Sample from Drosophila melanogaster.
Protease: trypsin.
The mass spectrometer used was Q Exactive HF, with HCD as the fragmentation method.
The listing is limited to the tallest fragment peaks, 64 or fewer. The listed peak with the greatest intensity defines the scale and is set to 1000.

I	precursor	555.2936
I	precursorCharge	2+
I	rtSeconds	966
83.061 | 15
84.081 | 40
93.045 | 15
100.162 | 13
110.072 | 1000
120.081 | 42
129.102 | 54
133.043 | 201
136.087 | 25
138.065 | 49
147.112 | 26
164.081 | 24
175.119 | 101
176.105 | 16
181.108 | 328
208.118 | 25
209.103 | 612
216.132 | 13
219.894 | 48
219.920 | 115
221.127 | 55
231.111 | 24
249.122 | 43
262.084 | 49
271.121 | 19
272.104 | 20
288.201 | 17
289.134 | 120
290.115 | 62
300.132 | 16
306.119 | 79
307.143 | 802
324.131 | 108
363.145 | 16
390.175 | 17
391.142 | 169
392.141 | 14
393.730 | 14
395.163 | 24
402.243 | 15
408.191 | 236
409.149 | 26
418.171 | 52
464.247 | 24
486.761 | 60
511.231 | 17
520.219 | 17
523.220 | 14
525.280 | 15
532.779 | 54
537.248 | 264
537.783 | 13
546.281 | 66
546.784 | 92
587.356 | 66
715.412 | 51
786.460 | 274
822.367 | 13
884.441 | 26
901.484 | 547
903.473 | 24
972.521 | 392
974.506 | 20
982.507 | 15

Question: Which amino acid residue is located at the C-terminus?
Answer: It is arginine (R).

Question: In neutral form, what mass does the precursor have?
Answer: (m/z − 1.00728) × 2 = 1108.573 Da.

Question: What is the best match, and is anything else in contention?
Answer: HADAQK[Carbamidomethyl]NLR [high, 90%]

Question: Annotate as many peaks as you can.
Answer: 175.119: y1 | 288.201: y2 | 402.243: y3 | 587.356: y4 | 715.412: y5 | 786.460: y6 | 393.730: y6(2+) | 901.484: y7 | 972.521: y8 | 486.761: y8(2+) | 209.103: b2 | 324.131: b3 | 395.163: b4 | 523.220: b5 | 822.367: b7 | 884.441: y7-NH3 | 306.119: b3-H2O | 181.108: a2 | 546.281: parent-H2O(2+) | 546.784: parent-NH3(2+) | 110.072: Imm-H